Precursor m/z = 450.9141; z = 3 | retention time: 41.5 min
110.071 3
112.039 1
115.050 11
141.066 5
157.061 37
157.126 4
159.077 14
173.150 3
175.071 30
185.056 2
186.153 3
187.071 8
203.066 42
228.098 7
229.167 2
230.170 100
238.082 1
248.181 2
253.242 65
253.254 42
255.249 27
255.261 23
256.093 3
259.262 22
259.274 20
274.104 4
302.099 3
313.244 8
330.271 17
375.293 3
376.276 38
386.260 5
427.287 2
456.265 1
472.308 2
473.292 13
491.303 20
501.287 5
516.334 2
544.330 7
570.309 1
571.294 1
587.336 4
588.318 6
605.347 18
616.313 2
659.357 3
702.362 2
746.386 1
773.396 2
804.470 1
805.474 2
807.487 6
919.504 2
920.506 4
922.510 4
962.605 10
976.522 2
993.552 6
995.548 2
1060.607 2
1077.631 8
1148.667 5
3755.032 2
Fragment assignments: 175.071 a2, 185.056 b2-H2O, 203.066 b2, 230.170 cleaved tag, 256.093 b3-H2O, 274.104 b3, 302.099 internal DAD, 376.276 y1, 473.292 y2-H2O, 491.303 y2, 544.330 internal ADK[TMT6plex], 587.336 y3-H2O, 588.318 y3-NH3, 605.347 y3, 659.357 internal DADK[TMT6plex], 702.362 internal DK[TMT6plex]ND, 746.386 b5, 962.605 y4, 1060.607 y5-NH3, 1077.631 y5, 1148.667 y6
Leading candidate: SDADK[TMT6plex]NDK[TMT6plex]
Certainty: very strong
Error: +0.9 ppm | Measured neutral mass: 1349.720 Da | Stretches of unproven order: S1-D2

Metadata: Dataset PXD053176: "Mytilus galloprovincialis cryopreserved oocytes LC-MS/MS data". The sample material stems from Mytilus galloprovincialis. Sample conditions: material: oocytes; multiplexed conditions: seawater control, DMSO 1.5 M, ethylene glycol 1.5 M, each cryoprotectant with flash freezing or monitored slow freezing; fraction: 1. The protein sample was treated with trypsin for digestion. Measurements were performed with LTQ Orbitrap Elite as the instrument.